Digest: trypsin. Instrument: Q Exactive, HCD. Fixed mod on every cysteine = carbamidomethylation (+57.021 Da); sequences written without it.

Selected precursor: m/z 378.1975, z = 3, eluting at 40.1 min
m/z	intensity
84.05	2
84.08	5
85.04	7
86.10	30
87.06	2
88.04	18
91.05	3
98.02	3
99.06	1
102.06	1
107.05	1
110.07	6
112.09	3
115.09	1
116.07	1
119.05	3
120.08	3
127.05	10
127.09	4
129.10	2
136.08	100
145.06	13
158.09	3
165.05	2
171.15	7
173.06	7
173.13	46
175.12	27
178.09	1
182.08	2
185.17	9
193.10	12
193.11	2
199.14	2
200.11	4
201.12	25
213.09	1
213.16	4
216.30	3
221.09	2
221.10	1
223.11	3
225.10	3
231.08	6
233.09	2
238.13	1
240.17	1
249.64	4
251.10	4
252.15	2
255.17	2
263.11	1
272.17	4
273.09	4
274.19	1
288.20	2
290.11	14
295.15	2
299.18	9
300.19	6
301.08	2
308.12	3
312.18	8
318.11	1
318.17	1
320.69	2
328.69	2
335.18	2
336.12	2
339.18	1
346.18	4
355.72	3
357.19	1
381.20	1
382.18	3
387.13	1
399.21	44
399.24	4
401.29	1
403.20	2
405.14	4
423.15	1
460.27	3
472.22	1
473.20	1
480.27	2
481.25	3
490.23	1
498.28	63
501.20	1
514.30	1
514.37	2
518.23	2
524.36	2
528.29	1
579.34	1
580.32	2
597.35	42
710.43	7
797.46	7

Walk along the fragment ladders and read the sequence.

Converting the precursor at m/z 378.1975 (3+) to neutral mass gives 1131.571 Da.

y ladder from the C-terminus, baseline water + proton = 19.018:
y1 175.12: +156.10 = R
y2 312.18: +137.06 = H
y3 399.21: +87.03 = S
y4 498.28: +99.07 = V
y5 597.35: +99.07 = V
y6 710.43: +113.08 = L/I
y7 797.46: +87.03 = S
MH+ - last y ion: 335.12 = a stretch of undetermined residues

For the b series, read from the N-terminus and start from a proton (1.007):
b2 173.06: +172.05 = a gap, perhaps D + G
b3 336.12: +163.06 = Y
b4 423.15: +87.03 = S

Putting the steps together: [172.05 Da]YSLVVSHR. This is not a full sequence. Mass does not tell L from I, so L stands for either.

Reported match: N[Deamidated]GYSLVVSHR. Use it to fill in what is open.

- N[Deamidated]G: calculated 172.048, observed 172.05
The whole peptide comes to 1131.567 Da, against 1131.571 measured.

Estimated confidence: 0.98
Ions assigned: 175.12 -> y1 | 312.18 -> y2 | 399.21 -> y3 | 200.11 -> y3²⁺ | 498.28 -> y4 | 249.64 -> y4²⁺ | 597.35 -> y5 | 299.18 -> y5²⁺ | 710.43 -> y6 | 355.72 -> y6²⁺ | 797.46 -> y7 | 399.24 -> y7²⁺ | 173.06 -> b2 | 336.12 -> b3 | 423.15 -> b4 | 158.09 -> y1-NH3 | 295.15 -> y2-NH3 | 381.20 -> y3-H2O | 382.18 -> y3-NH3 | 480.27 -> y4-H2O | 481.25 -> y4-NH3 | 579.34 -> y5-H2O | 580.32 -> y5-NH3 | 318.11 -> b3-H2O | 405.14 -> b4-H2O | 518.23 -> b5-H2O | 88.04 -> a1 | 145.06 -> a2 | 308.12 -> a3 | 171.15 -> int. VV-CO | 173.13 -> int. SL-CO | 185.17 -> int. LV-CO | 193.10 -> int. GY-CO | 199.14 -> int. VV | 201.12 -> int. SL | 213.16 -> int. LV | 221.09 -> int. GY | 223.11 -> int. YS-CO | 225.10 -> int. SH | 233.09 -> int. YS-H2O | 251.10 -> int. YS | 300.19 -> int. SLV | 86.10 -> imm. L/I | 110.07 -> imm. H | 112.09 -> imm. R-NH3 | 136.08 -> imm. Y